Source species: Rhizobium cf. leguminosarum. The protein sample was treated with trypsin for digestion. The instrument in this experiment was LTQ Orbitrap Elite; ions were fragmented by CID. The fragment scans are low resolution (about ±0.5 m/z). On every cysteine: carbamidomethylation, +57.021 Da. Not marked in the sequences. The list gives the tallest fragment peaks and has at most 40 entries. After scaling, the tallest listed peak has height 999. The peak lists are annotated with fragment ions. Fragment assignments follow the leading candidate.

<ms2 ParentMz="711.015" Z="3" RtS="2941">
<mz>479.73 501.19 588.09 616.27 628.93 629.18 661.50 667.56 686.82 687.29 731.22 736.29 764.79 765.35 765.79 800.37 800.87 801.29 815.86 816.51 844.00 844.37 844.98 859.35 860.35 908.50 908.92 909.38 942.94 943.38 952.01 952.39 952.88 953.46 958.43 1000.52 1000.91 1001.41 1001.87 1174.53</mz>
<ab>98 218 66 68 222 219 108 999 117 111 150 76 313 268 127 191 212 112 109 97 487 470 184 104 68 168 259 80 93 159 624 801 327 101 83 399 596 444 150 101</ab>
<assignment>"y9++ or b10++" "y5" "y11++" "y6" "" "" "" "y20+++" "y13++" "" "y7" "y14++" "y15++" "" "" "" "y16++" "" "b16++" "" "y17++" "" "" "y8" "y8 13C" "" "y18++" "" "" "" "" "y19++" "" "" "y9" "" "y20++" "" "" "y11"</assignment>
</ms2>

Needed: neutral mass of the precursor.
That works out to 2130.023 Da: (m/z − 1.00728) × 3.

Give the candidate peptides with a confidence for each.
MPSESAGVVVSEVKDDSPAAR (confidence 99%)

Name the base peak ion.
The ion at m/z 667.56 is y20+++, corresponding to the last 20 residues (PSESAGVVVSEVKDDSPAAR), charge 3+.

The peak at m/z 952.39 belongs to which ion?
m/z 952.39 is labelled y19++, which refers to the last 19 residues (SESAGVVVSEVKDDSPAAR), charge 2+.